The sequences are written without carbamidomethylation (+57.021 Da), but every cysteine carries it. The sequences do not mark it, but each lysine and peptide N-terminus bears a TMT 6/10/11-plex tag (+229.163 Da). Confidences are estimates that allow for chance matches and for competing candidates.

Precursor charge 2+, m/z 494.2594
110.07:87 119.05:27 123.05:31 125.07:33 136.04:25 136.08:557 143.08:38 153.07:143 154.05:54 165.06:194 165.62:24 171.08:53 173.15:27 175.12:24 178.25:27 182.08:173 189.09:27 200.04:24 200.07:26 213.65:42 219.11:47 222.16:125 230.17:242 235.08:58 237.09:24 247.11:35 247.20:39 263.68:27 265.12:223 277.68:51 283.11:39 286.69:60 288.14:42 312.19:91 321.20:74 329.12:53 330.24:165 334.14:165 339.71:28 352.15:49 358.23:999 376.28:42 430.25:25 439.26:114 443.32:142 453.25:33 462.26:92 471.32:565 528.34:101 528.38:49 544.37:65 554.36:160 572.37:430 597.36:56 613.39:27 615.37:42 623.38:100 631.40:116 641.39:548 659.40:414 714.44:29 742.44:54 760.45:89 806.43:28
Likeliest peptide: GATLSM[Oxidation]Y
ID confidence: likely
Alternative assignments: GALTSM[Oxidation]Y (long shot)
Observed mass: 986.504 Da
Fragment ions for the first candidate: y1 (182.08); y2 (329.12); b2 (358.23); b4 (572.37); b5 (659.40); b6 (806.43); y2-CH4SO (265.12); y3-CH4SO (352.15); b4-H2O (554.36); b5-H2O (641.39); b6-CH4SO (742.44); a2 (330.24); a4 (544.37); a5 (631.40); parent-CH4SO 2+ (462.26); internal SM[Oxidation] (235.08); immonium Y (136.08); tag ion (230.17)

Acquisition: Sample from Desulfitobacterium hafniense DCB-2. Experimental condition: strain: DCB-2; material: cells; extract: OFF-Gel peptide fraction; fraction: 05. Protease: trypsin. Spectra were recorded on Orbitrap Fusion Lumos using HCD fragmentation.